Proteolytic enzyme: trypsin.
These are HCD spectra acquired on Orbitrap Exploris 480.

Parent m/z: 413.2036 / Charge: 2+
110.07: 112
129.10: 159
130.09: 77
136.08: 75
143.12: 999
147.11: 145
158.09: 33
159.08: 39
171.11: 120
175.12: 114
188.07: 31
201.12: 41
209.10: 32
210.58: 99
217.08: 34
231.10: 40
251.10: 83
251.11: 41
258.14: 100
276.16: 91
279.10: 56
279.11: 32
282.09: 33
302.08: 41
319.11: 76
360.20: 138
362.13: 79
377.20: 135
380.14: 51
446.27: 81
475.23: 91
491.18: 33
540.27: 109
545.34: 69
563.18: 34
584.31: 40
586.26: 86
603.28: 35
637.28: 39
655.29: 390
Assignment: GIDYTEK (confidence 99%)
Modified residues: none | Formula: C36H56N8O14 | Monoisotopic mass: 824.3916 Da | Intensity explained: 67% | Bond coverage: 5 of 6 | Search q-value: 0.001 | Order taken from the database: G1-I2
Peak assignments: y1-H2O = 129.10; y1-NH3 = 130.09; imm Y = 136.08; a2 = 143.12; y1 = 147.11; b2 = 171.11; internal-TE = 231.10; internal-DY-CO = 251.10; a3 = 258.14; y2 = 276.16; internal-DY = 279.10; internal-DYT-H2O = 362.13; y3 = 377.20; internal-DYT = 380.14; y4 = 540.27; y5-H2O = 637.28; y5 = 655.29